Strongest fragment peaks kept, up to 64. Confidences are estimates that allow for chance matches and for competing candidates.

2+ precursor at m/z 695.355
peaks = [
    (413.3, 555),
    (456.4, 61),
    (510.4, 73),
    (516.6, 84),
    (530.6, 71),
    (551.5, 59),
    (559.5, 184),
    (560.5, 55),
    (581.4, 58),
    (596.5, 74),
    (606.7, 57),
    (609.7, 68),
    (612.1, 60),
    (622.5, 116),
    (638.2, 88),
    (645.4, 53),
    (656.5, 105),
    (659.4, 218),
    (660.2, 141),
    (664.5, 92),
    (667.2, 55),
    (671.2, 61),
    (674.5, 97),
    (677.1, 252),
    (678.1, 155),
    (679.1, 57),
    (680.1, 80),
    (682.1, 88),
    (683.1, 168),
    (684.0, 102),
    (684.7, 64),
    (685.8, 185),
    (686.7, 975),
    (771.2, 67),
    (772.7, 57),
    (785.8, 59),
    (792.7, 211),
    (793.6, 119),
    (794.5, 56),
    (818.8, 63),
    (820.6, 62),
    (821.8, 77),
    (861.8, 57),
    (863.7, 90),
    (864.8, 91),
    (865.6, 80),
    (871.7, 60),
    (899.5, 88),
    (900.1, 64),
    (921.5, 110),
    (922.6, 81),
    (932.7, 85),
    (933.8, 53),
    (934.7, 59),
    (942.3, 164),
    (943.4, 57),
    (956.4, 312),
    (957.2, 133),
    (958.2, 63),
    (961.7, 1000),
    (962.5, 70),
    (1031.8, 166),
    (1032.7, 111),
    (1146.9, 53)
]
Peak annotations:
551.5	y5
622.5	y6 +A
792.7	y8 +GI
863.7	y9 +A
934.7	y10 +A
1031.8	y11 +P
516.6	y11^2
1146.9	y12 +D
456.4	b4
510.4	b5-NH3
581.4	b6-NH3
686.7	precursor-H2O^2
793.6	y8 isotope
1032.7	y11 isotope
Call: QDDPAAGIASLFGK
Reliability: high, 99%
Modifications: none; Calculated monoisotopic mass: 1388.6936 Da; Neutral mass: 1388.695 Da; Stretches of unproven order: Q1-D2, G7-I8, S10-K14

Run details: The sample derives from Selaginella moellendorffii. Conditions of this sample: run type: fraction series; material: green tissue; extract: native protein extract, size exclusion chromatography; fraction: SEC fraction 30. The protease here was trypsin. The mass spectrometer was Orbitrap Fusion Lumos. Expect fragment mass errors of up to 0.5 m/z.